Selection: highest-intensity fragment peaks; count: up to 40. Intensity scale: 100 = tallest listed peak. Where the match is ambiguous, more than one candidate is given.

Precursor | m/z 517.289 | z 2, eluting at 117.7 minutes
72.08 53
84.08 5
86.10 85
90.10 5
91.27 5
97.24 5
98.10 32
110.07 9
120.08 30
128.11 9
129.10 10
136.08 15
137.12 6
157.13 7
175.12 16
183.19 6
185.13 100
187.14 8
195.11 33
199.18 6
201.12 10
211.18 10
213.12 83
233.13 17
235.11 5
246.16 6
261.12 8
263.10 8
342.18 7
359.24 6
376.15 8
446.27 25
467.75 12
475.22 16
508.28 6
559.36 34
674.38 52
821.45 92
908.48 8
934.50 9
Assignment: (+26)-VSFDLSLAR - strong
PTMs: an acetaldehyde adduct on the N-terminus
Calculated monoisotopic mass: 1032.5604 Da
Share of listed intensity explained: 82%
Species: Drosophila melanogaster
Observed mass: 1032.563 Da
Residues whose order the peaks leave open: none
Peaks accounted for:
- Imm-V, 72.08
- Imm-L/I, 86.10
- a1+, 98.10
- Imm-F, 120.08
- y1+, 175.12
- a2+, 185.13
- b2-H2O+, 195.11
- internal LS, 201.12
- b2+, 213.12
- internal SF, 235.11
- y2+, 246.16
- internal FD, 263.10
- b3-H2O+, 342.18
- y3+, 359.24
- y4+, 446.27
- b4+, 475.22
- p-H2O++, 508.28
- y5+, 559.36
- y6+, 674.38
- y7+, 821.45
- y8+, 908.48

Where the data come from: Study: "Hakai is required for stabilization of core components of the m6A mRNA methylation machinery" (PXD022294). This sample is of Drosophila melanogaster origin. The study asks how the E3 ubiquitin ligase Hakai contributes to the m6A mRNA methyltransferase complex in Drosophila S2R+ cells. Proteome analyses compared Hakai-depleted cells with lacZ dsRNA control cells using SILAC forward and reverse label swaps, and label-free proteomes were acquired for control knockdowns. Recorded for this sample: strain: S2R+; material: cells; silac mix: Hakai knockdown (heavy) vs lacZ control knockdown (light), forward. Digestion was done with trypsin. Instrument = Q Exactive Plus; fragmentation = HCD.